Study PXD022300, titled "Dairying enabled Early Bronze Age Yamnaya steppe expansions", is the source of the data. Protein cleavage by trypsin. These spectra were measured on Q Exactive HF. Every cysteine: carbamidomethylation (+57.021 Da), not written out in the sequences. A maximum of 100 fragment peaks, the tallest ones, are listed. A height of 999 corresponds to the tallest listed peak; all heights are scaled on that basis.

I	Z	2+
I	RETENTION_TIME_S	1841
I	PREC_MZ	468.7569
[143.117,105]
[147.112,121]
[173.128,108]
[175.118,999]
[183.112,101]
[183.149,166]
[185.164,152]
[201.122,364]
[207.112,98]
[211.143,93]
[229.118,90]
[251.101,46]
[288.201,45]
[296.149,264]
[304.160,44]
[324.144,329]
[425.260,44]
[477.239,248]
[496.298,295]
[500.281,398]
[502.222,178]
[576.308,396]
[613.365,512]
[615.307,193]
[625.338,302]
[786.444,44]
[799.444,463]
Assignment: HWIPVER
Posterior probability: 0.90
Also possible: none
Modified residues: none; Intensity explained: 60%; Cleavages seen: 5 of 6
What each peak is:
mz,ion
175.118,y1+
183.149,int IP-CO
201.122,int VE-CO
211.143,int IP
229.118,int VE
296.149,a2+
304.160,y2+
324.144,b2+
500.281,y4+
613.365,y5+
799.444,y6+